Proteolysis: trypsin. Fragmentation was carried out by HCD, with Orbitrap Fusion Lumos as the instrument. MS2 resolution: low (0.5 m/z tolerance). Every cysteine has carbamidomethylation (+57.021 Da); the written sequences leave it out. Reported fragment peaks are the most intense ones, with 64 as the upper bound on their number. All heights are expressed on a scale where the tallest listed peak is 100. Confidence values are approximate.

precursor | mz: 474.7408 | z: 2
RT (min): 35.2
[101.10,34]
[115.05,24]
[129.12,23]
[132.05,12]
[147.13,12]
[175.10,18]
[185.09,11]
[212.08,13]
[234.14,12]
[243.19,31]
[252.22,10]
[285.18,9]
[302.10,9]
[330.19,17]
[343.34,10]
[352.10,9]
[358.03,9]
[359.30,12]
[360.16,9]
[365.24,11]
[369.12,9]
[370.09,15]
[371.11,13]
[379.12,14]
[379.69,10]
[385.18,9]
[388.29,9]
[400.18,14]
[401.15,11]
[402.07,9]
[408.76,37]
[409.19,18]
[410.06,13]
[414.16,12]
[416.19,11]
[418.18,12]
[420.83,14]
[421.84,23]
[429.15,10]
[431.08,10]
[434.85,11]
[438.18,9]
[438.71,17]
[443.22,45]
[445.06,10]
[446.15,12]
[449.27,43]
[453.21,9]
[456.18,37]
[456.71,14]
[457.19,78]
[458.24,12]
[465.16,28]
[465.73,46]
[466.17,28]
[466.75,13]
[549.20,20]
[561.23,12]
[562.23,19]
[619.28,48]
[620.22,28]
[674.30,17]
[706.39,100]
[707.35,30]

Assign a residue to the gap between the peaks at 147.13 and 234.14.
Gap: 87.01 | Match: serine (S) | Residue mass: 87.03

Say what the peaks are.
147.13 y1 +K, 234.14 y2 +S, 449.27 y4 +SQ, 619.28 y6 +GL, 706.39 y7 +S, 115.05 b2 +GG, 243.19 b3 +Q, 330.19 b4 +S, 129.12 y1-H2O, 369.12 b5-H2O, 465.73 prec-H2O++, 707.35 y7 iso1

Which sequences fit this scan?
GGQSGLSQSK
Match confidence: very high